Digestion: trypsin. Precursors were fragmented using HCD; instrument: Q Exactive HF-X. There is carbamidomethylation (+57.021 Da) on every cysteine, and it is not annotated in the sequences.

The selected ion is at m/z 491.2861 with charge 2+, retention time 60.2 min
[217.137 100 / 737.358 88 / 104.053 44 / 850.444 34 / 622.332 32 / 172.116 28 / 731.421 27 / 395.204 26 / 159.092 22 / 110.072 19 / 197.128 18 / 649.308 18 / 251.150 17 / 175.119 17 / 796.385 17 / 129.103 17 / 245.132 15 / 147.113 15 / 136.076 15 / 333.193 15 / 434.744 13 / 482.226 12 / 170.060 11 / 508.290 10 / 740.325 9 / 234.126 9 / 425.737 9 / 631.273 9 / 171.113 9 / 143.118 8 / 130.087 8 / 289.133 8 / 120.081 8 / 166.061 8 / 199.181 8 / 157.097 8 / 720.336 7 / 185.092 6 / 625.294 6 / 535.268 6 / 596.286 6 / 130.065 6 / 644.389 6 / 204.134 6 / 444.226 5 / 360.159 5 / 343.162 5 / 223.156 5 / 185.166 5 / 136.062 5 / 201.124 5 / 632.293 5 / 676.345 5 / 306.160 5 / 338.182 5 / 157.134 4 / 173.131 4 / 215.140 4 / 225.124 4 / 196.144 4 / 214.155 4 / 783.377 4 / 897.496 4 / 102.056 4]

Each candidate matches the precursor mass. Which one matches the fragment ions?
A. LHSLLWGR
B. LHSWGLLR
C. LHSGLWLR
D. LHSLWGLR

(C)
b and y ions matched: 6 for A, 6 for B, 8 for C and 6 for D.

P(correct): 99%
Annotation: 110.072 immonium H, 159.092 immonium W, 175.119 y1, 223.156 a2, 251.150 b2, 338.182 b3, 395.204 b4, 425.737 y7-H2O++, 434.744 y7++, 444.226 int(SGLW), 508.290 b5, 644.389 y5, 731.421 y6